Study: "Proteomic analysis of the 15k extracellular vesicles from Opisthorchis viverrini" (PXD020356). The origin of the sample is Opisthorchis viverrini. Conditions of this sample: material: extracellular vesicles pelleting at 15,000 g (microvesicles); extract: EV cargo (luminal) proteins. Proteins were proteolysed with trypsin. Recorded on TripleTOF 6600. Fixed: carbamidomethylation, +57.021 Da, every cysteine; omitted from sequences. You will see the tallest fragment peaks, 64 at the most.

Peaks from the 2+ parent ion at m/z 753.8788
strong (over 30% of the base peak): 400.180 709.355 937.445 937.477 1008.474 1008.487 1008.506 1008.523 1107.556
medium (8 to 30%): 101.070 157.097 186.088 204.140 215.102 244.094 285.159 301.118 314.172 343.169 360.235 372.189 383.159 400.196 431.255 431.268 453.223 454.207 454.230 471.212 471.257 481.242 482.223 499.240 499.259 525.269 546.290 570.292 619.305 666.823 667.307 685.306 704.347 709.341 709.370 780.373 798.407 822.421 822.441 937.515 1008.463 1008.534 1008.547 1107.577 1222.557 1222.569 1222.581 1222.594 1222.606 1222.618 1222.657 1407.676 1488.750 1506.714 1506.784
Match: VGQDVADIYDAGVGK - very high
Calculated monoisotopic mass: 1505.7362 Da
Mass error: +4.5 ppm
Cleavages seen: 10 of 14
Stretches of unproven order: A11-K15
Annotated peaks: 431.255 -> y5, 546.290 -> y6, 709.355 -> y7, 822.441 -> y8, 937.477 -> y9, 1008.506 -> y10, 1107.577 -> y11, 1222.594 -> y12, 1407.676 -> y14, 704.347 -> y14++, 157.097 -> b2, 285.159 -> b3, 400.180 -> b4, 499.259 -> b5, 570.292 -> b6, 685.306 -> b7, 798.407 -> b8, 666.823 -> y13-H2O++, 383.159 -> b4-NH3, 481.242 -> b5-H2O, 482.223 -> b5-NH3, 667.307 -> b7-H2O, 780.373 -> b8-H2O, 372.189 -> a4, 471.257 -> a5, 244.094 -> int(DAG), 301.118 -> int(GQD)